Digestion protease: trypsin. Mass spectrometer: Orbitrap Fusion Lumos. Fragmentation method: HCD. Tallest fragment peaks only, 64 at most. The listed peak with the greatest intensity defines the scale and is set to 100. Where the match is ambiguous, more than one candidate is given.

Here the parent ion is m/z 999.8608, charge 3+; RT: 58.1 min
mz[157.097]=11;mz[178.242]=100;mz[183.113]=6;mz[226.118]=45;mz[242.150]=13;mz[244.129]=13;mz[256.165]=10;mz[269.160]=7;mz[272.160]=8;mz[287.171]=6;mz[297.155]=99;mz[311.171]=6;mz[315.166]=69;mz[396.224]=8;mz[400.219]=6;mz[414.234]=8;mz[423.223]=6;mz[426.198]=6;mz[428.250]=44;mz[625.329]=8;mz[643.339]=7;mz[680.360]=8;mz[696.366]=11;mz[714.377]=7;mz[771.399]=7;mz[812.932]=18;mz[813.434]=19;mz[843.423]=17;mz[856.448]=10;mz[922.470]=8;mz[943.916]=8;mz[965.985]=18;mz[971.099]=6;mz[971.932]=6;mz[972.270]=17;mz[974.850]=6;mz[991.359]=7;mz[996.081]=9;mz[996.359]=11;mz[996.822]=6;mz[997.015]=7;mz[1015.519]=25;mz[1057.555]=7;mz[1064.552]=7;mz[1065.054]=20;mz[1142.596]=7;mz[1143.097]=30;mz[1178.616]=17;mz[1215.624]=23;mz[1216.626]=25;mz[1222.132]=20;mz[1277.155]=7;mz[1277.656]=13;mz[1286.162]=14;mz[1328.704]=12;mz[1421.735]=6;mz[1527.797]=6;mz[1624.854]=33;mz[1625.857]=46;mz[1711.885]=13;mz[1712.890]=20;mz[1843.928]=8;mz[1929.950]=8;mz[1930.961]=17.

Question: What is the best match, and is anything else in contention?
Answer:
#1 (+43.01)-ISALQSAGVVVSMSPAQLGTTIYKEFEK, 0.90

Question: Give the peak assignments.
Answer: 157.097: b1; 226.118: b2-H2O; 242.150: internal LQ; 244.129: b2; 256.165: internal GVV; 272.160: internal SAL; 287.171: a3; 297.155: b3-H2O; 315.166: b3; 400.219: internal SALQ; 423.223: y3; 428.250: b4; 625.329: b6-H2O; 643.339: b6; 680.360: y5; 696.366: b7-H2O; 714.377: b7; 771.399: b8; 812.932: y14^2; 813.434: y14^2 M+1; 843.423: y6; 856.448: y15^2; 1057.555: y8; 1064.552: y19^2; 1142.596: y21^2; 1215.624: y10; 1216.626: y10 M+1; 1277.155: y24-NH3^2; 1277.656: y24-NH3^2 M+1; 1328.704: y11; 1527.797: y13; 1624.854: y14; 1625.857: y14 M+1; 1711.885: y15; 1712.890: y15 M+1; 1929.950: y17; 1930.961: y17 M+1

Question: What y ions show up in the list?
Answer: y3, y5, y6, y8, y10, y11, y13, y14, y15, y17, y19 and y21.